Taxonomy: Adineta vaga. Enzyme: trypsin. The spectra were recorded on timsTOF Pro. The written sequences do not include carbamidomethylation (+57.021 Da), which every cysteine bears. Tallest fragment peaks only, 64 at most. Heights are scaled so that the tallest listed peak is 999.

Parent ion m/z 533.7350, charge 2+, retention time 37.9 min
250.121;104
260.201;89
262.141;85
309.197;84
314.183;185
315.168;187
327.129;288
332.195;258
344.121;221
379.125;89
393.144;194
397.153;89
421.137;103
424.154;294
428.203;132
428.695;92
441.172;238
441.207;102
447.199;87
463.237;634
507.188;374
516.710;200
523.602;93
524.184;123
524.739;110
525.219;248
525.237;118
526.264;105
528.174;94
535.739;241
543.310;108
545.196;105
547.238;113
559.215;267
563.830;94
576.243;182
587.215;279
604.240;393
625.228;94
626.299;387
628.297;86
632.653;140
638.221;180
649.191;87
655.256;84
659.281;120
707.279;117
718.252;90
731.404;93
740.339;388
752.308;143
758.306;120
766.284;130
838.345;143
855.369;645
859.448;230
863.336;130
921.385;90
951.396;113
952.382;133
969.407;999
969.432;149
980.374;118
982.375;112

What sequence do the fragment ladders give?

At charge 2+, a precursor m/z of 533.7350 gives a neutral mass of 1065.455 Da.

y series | from C-terminus | start H2O + H+ (19.018):
y? 332.195: +313.177 = a gap, left open
y? 463.237: +131.042 = M
y? 626.299: +163.062 = Y
y? 740.339: +114.040 = N
y? 855.369: +115.030 = D
y? 969.407: +114.038 = N
Delta (MH+ - last y): 97.06 = P

The b series goes from the N-terminus, and its starting value is a proton (1.007):
b? 327.129: +326.122 = perhaps Y + Y
b? 441.172: +114.043 = N
b? 604.240: +163.068 = Y
b? 863.336: +259.096 = perhaps C(+57.02) + V, or M + Q (order unknown)
Step from the last b ion to MH+ less water: 185.12 = perhaps G + K (order unknown)

From b 863.336, y 332.195 and the neutral mass: 128.06 = Q

Combined: PNDNYMQ<gap 185.12>. These steps give only the mass of each gap.

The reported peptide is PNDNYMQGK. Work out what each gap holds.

185.12 = GK (calculated 185.116)
The whole peptide comes to 1065.455 Da, against 1065.455 measured.

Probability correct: 99%
Interpreted peaks:
- 314.183: y3-H2O+
- 315.168: y3-NH3+
- 327.129: b3+
- 332.195: y3+
- 344.121: internal NDN
- 393.144: internal DNY
- 424.154: b4-NH3+
- 441.172: b4+
- 463.237: y4+
- 507.188: internal NDNY
- 524.184: internal DNYM
- 524.739: precursor-H2O++
- 525.219: precursor-NH3++
- 525.237: precursor-H2O++ M+1
- 576.243: a5+
- 587.215: b5-NH3+
- 604.240: b5+
- 626.299: y5+
- 718.252: b6-NH3+
- 740.339: y6+
- 838.345: y7-NH3+
- 855.369: y7+
- 863.336: b7+
- 951.396: y8-H2O+
- 952.382: y8-NH3+
- 969.407: y8+